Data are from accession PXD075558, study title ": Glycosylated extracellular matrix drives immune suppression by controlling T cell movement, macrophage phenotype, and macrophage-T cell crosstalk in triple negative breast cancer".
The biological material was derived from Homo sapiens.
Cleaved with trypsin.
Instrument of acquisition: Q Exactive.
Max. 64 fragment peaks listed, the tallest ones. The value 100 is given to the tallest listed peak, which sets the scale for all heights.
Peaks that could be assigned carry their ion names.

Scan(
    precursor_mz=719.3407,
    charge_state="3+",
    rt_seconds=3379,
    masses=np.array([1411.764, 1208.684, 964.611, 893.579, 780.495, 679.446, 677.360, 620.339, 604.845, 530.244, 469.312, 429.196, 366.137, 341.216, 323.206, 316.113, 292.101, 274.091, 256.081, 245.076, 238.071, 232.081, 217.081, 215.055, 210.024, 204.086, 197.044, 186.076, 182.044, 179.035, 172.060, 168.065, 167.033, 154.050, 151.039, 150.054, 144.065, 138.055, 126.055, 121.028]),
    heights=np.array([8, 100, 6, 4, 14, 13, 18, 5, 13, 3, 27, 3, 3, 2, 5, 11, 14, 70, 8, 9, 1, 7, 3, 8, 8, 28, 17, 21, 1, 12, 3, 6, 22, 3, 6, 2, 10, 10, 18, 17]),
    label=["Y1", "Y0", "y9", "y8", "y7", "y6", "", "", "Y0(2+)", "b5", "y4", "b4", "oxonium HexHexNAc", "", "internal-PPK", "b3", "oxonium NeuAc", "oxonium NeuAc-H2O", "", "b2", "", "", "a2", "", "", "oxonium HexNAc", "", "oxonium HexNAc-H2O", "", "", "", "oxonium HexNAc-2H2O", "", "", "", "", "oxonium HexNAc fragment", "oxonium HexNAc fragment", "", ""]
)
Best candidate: DEAIT(O-HexNAc1Hex1NeuAc2)PLPPKK, probability 0.90
Modifications: O-linked sugar of composition HexNAc1Hex1NeuAc2 on T5 | Chemical formula: C91H150N16O43 | Calculated mass: 2155.0043 Da | Precursor error: -1.9 ppm | Species: Homo sapiens | Precursor neutral mass: 2155.000 Da | Residues whose order the peaks leave open: D1-E2, P6-L7, P8-K11